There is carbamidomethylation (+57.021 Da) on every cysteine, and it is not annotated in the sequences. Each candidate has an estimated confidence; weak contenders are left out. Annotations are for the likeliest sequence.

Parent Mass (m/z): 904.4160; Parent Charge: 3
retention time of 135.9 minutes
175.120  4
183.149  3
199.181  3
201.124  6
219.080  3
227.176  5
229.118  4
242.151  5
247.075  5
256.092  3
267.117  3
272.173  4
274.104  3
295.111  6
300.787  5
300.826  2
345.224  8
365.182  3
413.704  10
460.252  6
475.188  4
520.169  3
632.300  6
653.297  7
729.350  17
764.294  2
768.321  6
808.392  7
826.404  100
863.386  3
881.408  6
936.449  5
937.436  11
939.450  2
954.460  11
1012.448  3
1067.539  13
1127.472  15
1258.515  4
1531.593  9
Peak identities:
175.120 → y1
199.181 → int. IL-CO
201.124 → int. ID-CO
219.080 → int. MD-CO
227.176 → int. IL
229.118 → int. ID
242.151 → int. LQ
247.075 → int. MD
256.092 → int. ASD-H2O
267.117 → a2
274.104 → int. ASD
295.111 → b2
345.224 → y3
365.182 → y7++
413.704 → y8++
460.252 → y4
475.188 → int. DLMD
632.300 → y6
653.297 → b6
729.350 → y7
768.321 → b7
808.392 → y8-H2O
826.404 → y8
863.386 → b8-H2O
881.408 → b8
936.449 → y9-H2O
937.436 → y9-NH3
954.460 → y9
1012.448 → b9
1067.539 → y10
1127.472 → b10
1258.515 → b11
1531.593 → b14
ID: M[+15.9949]FTSGIDLMDMASDILQPPGDDVAR (confident)
Mods: oxidation on M1; Formula: C114H183N29O41S3; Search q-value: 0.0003; Protein: Delta(3,5)-Delta(2,4)-dienoyl-CoA isomerase, mitochondrial (Ech1, Q62651); Position in protein: 112-136; Observed mass: 2710.226 Da; Order not fixed by the main ion series: M1-F2, T3-I6, A12-D14, G20-D21, V23-A24

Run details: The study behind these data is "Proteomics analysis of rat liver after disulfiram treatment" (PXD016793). Organism(s): Rattus norvegicus. Conditions of this sample: strain: Sprague-Dawley; material: liver; treatment: disulfiram; dose: 100 mg/kg body weight; medium: standard diet; time: 12 weeks. Digestion: trypsin. The instrument in this experiment was Q Exactive; ions were fragmented by HCD.